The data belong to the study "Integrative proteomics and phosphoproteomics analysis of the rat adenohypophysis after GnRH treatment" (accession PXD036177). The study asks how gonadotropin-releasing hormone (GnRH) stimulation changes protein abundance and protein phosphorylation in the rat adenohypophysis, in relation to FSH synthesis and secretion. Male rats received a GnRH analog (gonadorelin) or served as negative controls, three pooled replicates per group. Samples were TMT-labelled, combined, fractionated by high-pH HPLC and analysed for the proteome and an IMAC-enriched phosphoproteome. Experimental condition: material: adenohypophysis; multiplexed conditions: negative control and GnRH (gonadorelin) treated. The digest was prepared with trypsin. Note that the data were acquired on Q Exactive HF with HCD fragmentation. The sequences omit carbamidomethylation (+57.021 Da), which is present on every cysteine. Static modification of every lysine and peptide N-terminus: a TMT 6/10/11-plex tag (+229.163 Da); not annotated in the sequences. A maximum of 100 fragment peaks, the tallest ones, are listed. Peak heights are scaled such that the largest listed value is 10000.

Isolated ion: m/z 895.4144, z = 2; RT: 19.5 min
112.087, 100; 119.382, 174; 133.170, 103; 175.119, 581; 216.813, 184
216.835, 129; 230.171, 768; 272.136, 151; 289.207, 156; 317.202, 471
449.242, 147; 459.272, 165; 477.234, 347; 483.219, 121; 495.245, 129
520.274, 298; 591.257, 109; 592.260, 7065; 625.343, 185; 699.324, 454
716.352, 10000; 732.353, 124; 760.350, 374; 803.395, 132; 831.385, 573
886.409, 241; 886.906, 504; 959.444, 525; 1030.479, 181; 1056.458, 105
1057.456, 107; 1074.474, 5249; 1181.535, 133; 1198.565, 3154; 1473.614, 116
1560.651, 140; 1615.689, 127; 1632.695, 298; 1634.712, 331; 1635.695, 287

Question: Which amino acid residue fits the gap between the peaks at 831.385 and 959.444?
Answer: The two peaks differ by 128.059; this matches glutamine (Q), residue mass 128.059.

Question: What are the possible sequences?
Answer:
#1 SCDPAAQDPCGLNR (almost certain, 99%)

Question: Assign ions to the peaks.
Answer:
| m/z | ion |
|---|---|
| 112.09 | Imm-R-NH3 |
| 175.12 | y1+ |
| 230.17 | whole tag |
| 272.14 | y2-NH3+ |
| 289.21 | a1+ |
| 317.20 | b1+ |
| 449.24 | a2+ |
| 459.27 | y4+ |
| 477.23 | b2+ |
| 483.22 | int(PAAQD) |
| 592.26 | b3+ |
| 699.32 | y6-NH3+ |
| 716.35 | y6+ |
| 732.35 | a5+ |
| 760.35 | b5+ |
| 803.40 | a6+ |
| 831.39 | b6+ |
| 886.41 | p-H2O++ |
| 886.91 | p-NH3++ |
| 959.44 | b7+ |
| 1030.48 | y9+ |
| 1056.46 | b8-H2O+ |
| 1057.46 | b8-NH3+ |
| 1074.47 | b8+ |
| 1181.54 | y11-NH3+ |
| 1198.57 | y11+ |
| 1473.61 | y13+ |

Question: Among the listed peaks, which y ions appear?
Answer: y1, y4, y6, y9, y11 and y13.

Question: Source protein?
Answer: Exportin-5 (Xpo5, A0A8I6AKL8), residues 722 to 735; the same sequence is also encoded elsewhere (other genes: 1).